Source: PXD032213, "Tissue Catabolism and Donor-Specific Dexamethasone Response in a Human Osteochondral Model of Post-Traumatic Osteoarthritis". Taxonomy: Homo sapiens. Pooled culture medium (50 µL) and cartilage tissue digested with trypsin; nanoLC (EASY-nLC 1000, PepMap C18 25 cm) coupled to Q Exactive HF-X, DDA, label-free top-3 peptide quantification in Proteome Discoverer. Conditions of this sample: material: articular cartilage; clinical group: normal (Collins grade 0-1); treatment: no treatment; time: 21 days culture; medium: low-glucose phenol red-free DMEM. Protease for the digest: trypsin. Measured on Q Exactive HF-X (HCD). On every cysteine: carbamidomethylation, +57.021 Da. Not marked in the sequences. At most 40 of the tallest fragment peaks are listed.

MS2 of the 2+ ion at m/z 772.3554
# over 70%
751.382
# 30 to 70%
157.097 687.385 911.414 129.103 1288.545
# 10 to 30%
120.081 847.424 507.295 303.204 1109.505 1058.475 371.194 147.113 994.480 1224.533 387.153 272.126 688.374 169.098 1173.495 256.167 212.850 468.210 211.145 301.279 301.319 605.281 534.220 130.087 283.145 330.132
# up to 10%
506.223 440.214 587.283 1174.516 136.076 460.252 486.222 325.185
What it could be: {"VGVN(+0.98)DFCPM(+15.99)GFGVK": "60%", "VGVN(+0.98)DFCP(+15.99)MGFGVK": "35%"}
From protein: Biglycan (BGN, P21810)
Location: 315-328
Observed mass: 1542.696 Da
Explained peaks, assuming the first: imm. F (120.081) | a(2) (129.103) | y(1)-NH3 (130.087) | y(1) (147.113) | b(2) (157.097) | b(3) (256.167) | GVN(+0.98) internal (272.126) | y(3) (303.204) | VN(+0.98)D internal (330.132) | b(4) (371.194) | GVN(+0.98)D internal (387.153) | b(5)-H2O (468.210) | b(5) (486.222) | y(5) (507.295) | PM(+15.99)GFGV internal (605.281) | y(7)-CH4SO (687.385) | y(7) (751.382) | y(8) (911.414) | y(9)-CH4SO (994.480) | y(9) (1058.475) | y(11)-CH4SO (1224.533) | y(11) (1288.545)